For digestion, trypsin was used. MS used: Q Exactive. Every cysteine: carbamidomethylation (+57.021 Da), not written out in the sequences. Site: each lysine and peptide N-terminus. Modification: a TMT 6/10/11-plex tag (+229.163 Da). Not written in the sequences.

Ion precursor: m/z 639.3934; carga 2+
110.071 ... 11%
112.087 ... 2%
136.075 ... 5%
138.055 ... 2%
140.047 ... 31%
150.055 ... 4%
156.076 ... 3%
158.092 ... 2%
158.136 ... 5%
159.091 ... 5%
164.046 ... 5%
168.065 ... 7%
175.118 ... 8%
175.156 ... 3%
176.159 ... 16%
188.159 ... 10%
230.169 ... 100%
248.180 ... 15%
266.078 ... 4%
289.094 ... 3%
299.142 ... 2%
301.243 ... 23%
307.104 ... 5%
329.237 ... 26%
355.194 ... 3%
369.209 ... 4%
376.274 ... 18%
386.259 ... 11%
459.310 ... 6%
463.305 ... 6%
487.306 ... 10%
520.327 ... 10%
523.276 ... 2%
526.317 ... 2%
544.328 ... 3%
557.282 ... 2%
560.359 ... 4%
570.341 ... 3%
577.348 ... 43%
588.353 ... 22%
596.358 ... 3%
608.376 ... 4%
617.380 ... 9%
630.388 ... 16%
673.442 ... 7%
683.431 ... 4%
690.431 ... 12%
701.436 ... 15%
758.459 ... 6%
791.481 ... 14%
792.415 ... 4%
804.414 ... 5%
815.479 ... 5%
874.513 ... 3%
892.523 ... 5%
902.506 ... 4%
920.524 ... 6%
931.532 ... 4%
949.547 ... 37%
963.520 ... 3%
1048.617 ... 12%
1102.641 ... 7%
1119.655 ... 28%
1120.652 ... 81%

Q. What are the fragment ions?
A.
mz,ion
230.169,intact tag
301.243,a1
329.237,b1
376.274,y1
386.259,b2
459.310,a3
463.305,y2
487.306,b3
520.327,y3
560.359,a4
570.341,b4-H2O
577.348,y4
588.353,b4
630.388,p-H2O^2
673.442,a5
683.431,b5-H2O
690.431,y5
701.436,b5
758.459,b6
791.481,y6
815.479,b7
874.513,y7-H2O
892.523,y7
902.506,b8
931.532,y8-H2O
949.547,y8

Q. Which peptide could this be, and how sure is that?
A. VGTTIGGSK (confident, 99%)